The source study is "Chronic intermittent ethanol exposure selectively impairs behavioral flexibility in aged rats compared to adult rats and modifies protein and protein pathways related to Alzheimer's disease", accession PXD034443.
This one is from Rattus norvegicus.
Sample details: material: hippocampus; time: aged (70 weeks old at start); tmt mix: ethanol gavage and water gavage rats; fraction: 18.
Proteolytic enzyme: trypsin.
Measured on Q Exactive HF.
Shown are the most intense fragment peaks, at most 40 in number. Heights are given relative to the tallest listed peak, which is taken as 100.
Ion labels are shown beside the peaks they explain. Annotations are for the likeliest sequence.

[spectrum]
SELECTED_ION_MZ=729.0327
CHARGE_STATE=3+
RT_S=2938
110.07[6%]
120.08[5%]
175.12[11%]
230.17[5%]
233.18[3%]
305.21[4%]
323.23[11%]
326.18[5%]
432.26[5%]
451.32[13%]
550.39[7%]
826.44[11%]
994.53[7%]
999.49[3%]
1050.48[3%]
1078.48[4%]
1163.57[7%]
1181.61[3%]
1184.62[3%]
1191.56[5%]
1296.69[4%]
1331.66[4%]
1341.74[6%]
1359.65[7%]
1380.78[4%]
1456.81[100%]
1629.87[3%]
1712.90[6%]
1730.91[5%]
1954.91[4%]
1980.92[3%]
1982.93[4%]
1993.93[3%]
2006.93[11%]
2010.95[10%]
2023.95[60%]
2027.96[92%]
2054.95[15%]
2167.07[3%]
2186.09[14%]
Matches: unidentified
Observed mass: 2184.076 Da